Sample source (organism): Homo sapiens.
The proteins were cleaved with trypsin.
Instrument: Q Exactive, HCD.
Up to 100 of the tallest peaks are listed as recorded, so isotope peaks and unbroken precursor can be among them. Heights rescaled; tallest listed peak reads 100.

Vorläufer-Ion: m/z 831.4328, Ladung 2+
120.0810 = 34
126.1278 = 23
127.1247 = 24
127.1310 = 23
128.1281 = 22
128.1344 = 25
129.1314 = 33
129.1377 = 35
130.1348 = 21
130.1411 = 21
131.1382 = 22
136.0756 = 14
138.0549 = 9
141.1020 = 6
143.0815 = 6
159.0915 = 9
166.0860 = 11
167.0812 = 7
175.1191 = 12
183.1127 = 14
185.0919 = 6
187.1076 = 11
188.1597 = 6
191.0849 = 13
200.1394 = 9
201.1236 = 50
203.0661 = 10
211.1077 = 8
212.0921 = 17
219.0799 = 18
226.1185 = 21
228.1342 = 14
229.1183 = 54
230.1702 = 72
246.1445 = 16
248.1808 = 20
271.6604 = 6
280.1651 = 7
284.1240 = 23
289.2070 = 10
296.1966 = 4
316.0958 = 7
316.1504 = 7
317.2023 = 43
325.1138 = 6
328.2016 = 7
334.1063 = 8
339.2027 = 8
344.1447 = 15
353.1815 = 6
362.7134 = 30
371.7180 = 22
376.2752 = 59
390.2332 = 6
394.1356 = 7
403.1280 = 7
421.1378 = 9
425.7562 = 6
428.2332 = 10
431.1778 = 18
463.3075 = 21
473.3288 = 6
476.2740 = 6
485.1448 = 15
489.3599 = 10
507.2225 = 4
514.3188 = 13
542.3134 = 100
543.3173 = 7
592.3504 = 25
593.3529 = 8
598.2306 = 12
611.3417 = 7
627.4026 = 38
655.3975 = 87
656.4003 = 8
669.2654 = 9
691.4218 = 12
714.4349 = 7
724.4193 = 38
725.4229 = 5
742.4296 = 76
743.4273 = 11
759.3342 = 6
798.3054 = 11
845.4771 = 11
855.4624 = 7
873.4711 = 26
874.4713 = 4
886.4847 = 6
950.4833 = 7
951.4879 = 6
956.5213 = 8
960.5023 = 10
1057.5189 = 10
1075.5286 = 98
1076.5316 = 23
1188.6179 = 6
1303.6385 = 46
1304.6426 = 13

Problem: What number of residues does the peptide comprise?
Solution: 13 residues long.

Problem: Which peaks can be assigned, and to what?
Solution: 246.1445 -> y2, 317.2023 -> b1, 542.3134 -> b3, 655.3975 -> b4, 742.4296 -> b5, 873.4711 -> b6, 960.5023 -> b7, 1075.5286 -> b8, 1188.6179 -> b9, 1303.6385 -> b10, 228.1342 -> y2-H2O, 229.1183 -> y2-NH3, 724.4193 -> b5-H2O, 855.4624 -> b6-H2O, 1057.5189 -> b8-H2O, 289.2070 -> a1, 514.3188 -> a3, 627.4026 -> a4, 714.4349 -> a5, 845.4771 -> a6, 183.1127 -> int(IS-H2O), 191.0849 -> int(SM-CO), 201.1236 -> int(IS), 203.0661 -> int(SD), 219.0799 -> int(SM), 226.1185 -> int(PQ), 316.0958 -> int(MSD-H2O), 316.1504 -> int(SDI), 334.1063 -> int(MSD), 339.2027 -> int(PQI), 344.1447 -> int(DID), 421.1378 -> int(SMSD), 431.1778 -> int(SDID), 230.1702 -> whole tag, 126.1278 -> tag reporter, 127.1247 -> tag reporter, 127.1310 -> tag reporter, 128.1281 -> tag reporter, 128.1344 -> tag reporter, 129.1314 -> tag reporter, 129.1377 -> tag reporter, 130.1348 -> tag reporter, 130.1411 -> tag reporter, 131.1382 -> tag reporter, 543.3173 -> b3 13C, 656.4003 -> b4 13C, 725.4229 -> b5-H2O 13C, 743.4273 -> b5 13C, 874.4713 -> b6 13C, 1076.5316 -> b8 13C, 1304.6426 -> b10 13C

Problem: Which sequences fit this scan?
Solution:
#1 [+229.1629]-SPQISMSDIDLNL	0.99

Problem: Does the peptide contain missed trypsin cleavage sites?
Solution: No.